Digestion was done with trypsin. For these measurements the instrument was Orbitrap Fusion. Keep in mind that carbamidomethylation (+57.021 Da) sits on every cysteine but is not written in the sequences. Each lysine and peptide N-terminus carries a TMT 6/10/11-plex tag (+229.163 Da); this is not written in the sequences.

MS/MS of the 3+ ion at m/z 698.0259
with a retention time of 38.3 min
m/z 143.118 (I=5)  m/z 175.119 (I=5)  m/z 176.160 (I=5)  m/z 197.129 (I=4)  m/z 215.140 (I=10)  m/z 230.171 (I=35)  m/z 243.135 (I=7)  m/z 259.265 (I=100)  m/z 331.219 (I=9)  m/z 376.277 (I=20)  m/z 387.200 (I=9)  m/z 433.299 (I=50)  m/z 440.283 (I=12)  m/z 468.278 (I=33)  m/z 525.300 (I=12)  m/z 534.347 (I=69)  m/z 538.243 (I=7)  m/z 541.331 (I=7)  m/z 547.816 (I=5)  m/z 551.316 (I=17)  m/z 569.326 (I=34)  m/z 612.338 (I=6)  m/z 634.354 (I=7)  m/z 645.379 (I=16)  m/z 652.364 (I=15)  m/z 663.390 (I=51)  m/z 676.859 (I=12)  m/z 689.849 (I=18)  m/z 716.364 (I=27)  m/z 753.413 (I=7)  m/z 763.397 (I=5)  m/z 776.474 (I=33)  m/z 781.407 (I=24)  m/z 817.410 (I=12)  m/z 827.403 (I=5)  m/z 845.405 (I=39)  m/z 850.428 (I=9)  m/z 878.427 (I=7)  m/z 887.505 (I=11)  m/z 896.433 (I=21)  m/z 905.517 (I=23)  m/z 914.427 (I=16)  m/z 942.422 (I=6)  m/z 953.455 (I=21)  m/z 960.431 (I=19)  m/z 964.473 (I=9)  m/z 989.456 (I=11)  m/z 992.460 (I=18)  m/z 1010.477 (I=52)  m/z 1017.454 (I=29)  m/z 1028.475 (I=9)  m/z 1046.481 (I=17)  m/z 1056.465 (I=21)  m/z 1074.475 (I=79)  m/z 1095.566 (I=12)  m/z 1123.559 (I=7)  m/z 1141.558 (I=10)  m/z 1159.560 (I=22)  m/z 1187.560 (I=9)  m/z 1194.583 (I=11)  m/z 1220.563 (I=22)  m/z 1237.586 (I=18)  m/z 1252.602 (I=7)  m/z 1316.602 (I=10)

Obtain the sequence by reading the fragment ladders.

The precursor has m/z 698.0259 and charge 3+, which gives a neutral mass of 2091.056 Da.

y ions read from the C-terminal end; the starting point is water plus a proton (19.018):
y1 376.277: +357.259 = K(+229.16)
y2 433.299: +57.022 = G
y3 534.347: +101.048 = T
y4 663.390: +129.043 = E
y5 776.474: +113.084 = L/I
y6 905.517: +129.043 = E
Last y ion to whole peptide (MH+): 1186.55 = an unread stretch

b series read N-terminus first; origin at a proton (1.007):
b1 331.219: +330.212 = T with the terminal +229.16
b2 468.278: +137.059 = H
b3 569.326: +101.048 = T
b4 716.364: +147.038 = M(+15.99)
b5 845.405: +129.041 = E
b6 960.431: +115.026 = possibly D
b7 1017.454: +57.023 = G
b8 1074.475: +57.021 = G
b9 1187.560: +113.085 = L/I
b10 1316.602: +129.042 = E

Reading, N- to C-terminus: THTM(+15.99)E{115.026}GGLELETGK (unresolved stretches are given as masses). Any L could be I.

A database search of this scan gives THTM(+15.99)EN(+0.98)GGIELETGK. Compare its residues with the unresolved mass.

115.026 Da is N(+0.98), whose residues add up to 115.027.
Peptide mass: 2091.056 Da (calculated).

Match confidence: high
Assigned peaks:
215.14 internal-IE-CO
230.17 tag ion
243.14 internal-IE
331.22 b1+
376.28 y1+
433.30 y2+
440.28 a2+
468.28 b2+
534.35 y3+
541.33 a3+
551.32 b3-H2O+
569.33 b3+
645.38 y4-H2O+
652.36 b4-CH4SO+
663.39 y4+
716.36 b4+
776.47 y5+
781.41 b5-CH4SO+
817.41 a5+
845.41 b5+
887.51 y6-H2O+
896.43 b6-CH4SO+
905.52 y6+
942.42 b6-H2O+
953.46 b7-CH4SO+
960.43 b6+
989.46 a7+
1010.48 b8-CH4SO+
1017.45 b7+
1046.48 a8+
1056.47 b8-H2O+
1074.48 b8+
1123.56 b9-CH4SO+
1159.56 a9+
1187.56 b9+
1252.60 b10-CH4SO+
1316.60 b10+